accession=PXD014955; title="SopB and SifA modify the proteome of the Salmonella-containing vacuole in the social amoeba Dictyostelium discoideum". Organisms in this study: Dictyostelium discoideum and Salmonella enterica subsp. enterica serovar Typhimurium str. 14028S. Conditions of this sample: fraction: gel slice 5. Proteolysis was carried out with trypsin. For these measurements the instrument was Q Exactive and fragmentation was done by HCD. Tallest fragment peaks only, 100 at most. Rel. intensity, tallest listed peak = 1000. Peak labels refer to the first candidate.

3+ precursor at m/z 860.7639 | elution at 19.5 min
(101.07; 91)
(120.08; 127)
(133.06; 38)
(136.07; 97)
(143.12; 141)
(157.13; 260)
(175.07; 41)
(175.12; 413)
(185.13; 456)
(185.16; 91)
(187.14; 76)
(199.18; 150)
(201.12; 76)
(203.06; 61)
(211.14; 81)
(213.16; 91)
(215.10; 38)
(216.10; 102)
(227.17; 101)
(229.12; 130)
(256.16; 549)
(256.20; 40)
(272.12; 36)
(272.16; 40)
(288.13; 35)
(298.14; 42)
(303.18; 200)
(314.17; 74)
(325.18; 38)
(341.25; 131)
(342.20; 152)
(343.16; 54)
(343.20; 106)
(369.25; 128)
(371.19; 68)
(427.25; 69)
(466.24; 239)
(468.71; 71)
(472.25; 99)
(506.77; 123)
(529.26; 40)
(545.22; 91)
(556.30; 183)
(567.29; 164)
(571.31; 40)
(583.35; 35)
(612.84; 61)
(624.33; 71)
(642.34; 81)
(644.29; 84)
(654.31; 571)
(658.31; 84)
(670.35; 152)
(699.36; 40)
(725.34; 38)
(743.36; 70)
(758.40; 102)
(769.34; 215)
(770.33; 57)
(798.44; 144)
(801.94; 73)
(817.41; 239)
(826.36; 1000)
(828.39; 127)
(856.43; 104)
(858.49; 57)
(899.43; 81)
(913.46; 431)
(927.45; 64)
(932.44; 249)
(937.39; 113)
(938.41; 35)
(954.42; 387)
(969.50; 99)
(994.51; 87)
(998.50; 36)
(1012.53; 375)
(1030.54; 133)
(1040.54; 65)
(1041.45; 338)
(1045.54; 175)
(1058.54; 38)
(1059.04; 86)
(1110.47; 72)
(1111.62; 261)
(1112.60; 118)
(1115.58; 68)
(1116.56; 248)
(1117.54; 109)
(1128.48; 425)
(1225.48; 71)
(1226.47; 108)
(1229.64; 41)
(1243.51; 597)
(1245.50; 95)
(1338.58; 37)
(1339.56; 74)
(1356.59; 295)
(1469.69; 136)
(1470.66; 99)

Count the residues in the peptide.
25 residues.

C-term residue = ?
It is arginine (R).

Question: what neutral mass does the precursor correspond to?
The calculation (m/z − 1.00728) × 3 returns 2579.270 Da.

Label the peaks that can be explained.
175.12 -> y(1) | 303.18 -> y(2) | 466.24 -> y(3) | 567.29 -> y(4) | 654.31 -> y(5) | 769.34 -> y(6) | 826.36 -> y(7) | 954.42 -> y(8) | 1041.45 -> y(9) | 1128.48 -> y(10) | 1243.51 -> y(11) | 1356.59 -> y(12) | 1469.69 -> y(13) | 185.13 -> b(2) | 256.16 -> b(3) | 369.25 -> b(4) | 571.31 -> b(6) | 642.34 -> b(7) | 699.36 -> b(8) | 798.44 -> b(9) | 913.46 -> b(10) | 1012.53 -> b(11) | 937.39 -> y(8)-NH3 | 468.71 -> y(8)-H2O²⁺ | 1110.47 -> y(10)-H2O | 1226.47 -> y(11)-NH3 | 1338.58 -> y(12)-H2O | 1339.56 -> y(12)-NH3 | 624.33 -> b(7)-H2O | 994.51 -> b(11)-H2O | 157.13 -> a(2) | 341.25 -> a(4) | 175.07 -> internal SS | 185.16 -> internal VI-CO | 199.18 -> internal IL-CO | 201.12 -> internal LS | 203.06 -> internal SD | 213.16 -> internal VI | 215.10 -> internal VD | 216.10 -> internal SQ | 227.17 -> internal IL | 229.12 -> internal LD | 272.12 -> internal GVD | 272.16 -> internal ALS | 314.17 -> internal VDV | 342.20 -> internal ILD | 343.16 -> internal DAGV | 343.20 -> internal AALS | 371.19 -> internal GVDV | 427.25 -> internal DVVI | 101.07 -> imm Q | 136.07 -> imm Y

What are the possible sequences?
LAALSDAGVDVVILDSSQGDSTYQR
Certainty: 99%
Other possibilities: none found
Likely interfering peptide: GEGTFLAIDFPTPAER, 2+, precursor 860.93. Ions: 472.25 -> y(4) | 670.35 -> y(6) | 817.41 -> y(7) | 932.44 -> y(8) | 1116.56 -> y(10) | 1229.64 -> y(11)